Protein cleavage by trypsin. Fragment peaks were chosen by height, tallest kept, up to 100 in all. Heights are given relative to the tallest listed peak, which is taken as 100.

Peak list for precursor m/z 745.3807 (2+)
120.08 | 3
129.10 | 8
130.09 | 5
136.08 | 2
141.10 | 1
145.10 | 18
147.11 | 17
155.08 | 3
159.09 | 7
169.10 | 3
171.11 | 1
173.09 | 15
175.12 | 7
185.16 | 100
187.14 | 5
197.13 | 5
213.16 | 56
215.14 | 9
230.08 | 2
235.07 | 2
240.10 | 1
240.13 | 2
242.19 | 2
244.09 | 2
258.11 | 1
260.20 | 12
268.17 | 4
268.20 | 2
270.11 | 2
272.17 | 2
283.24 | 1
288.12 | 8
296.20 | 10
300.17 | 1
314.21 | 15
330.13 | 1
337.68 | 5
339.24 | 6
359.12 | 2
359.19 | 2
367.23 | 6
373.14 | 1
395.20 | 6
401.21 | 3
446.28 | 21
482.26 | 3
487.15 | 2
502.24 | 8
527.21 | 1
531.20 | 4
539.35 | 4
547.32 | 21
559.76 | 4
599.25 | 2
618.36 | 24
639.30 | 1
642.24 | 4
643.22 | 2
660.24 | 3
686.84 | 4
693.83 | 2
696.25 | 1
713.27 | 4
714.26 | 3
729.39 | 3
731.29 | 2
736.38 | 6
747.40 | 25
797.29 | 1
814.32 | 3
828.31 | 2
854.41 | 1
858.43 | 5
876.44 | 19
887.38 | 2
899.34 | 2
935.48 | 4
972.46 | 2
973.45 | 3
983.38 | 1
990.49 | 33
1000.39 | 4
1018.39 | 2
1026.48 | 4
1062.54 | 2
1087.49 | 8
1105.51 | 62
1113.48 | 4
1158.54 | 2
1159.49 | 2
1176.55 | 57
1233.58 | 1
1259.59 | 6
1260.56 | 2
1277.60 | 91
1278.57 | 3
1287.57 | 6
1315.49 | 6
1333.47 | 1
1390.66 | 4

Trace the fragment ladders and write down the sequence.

Given a precursor m/z of 745.3807 and a charge of 2+, the neutral mass equals 1488.747 Da.

y fragments, read from the C-terminus, starting with one water and one proton (19.018):
y1 147.11: +128.09 = K
y2 260.20: +113.09 = L/I
y3 446.28: +186.08 = W
y4 547.32: +101.04 = T
y5 618.36: +71.04 = A
y6 747.40: +129.04 = E
y7 876.44: +129.04 = E
y8 990.49: +114.05 = N
y9 1105.51: +115.02 = D
y10 1176.55: +71.04 = A
y11 1277.60: +101.05 = T
What is left from the last y ion to MH+: 212.15 = maybe L/I + V; order not shown

The b-ion series, read from the N-terminus, with a start of 1.007 (one proton):
b2 213.16: +212.15 = maybe L/I + V; order not shown
b3 314.21: +101.05 = T

Reading, N- to C-terminus: [212.15 Da]TADNEEATWLK (unresolved stretches are given as masses). I and L are not distinguished.

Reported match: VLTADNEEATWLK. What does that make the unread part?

Gap 212.15 -> VL (212.152)
Whole peptide: calculated 1488.746 Da, measured 1488.747.

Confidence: 99%
Identified fragments: 129.10 -> y1-H2O | 130.09 -> y1-NH3 | 145.10 -> TA-CO internal | 147.11 -> y1 | 155.08 -> TA-H2O internal | 159.09 -> imm W | 173.09 -> TA internal | 185.16 -> a2 | 187.14 -> LT-CO internal | 197.13 -> LT-H2O internal | 213.16 -> b2 | 215.14 -> LT internal | 230.08 -> DN internal | 242.19 -> y2-H2O | 244.09 -> NE internal | 260.20 -> y2 | 270.11 -> TAD-H2O internal | 288.12 -> TAD internal | 296.20 -> b3-H2O | 300.17 -> WL internal | 314.21 -> b3 | 330.13 -> EEA internal | 359.12 -> DNE internal | 367.23 -> b4-H2O | 373.14 -> NEE internal | 446.28 -> y3 | 482.26 -> b5-H2O | 547.32 -> y4 | 618.36 -> y5 | 639.30 -> y11 2+ | 686.84 -> y12-H2O 2+ | 729.39 -> y6-H2O | 736.38 -> parent-H2O 2+ | 747.40 -> y6 | 858.43 -> y7-H2O | 876.44 -> y7 | 973.45 -> y8-NH3 | 990.49 -> y8 | 1026.48 -> b10-H2O | 1105.51 -> y9 | 1158.54 -> y10-H2O | 1176.55 -> y10 | 1259.59 -> y11-H2O | 1260.56 -> y11-NH3 | 1277.60 -> y11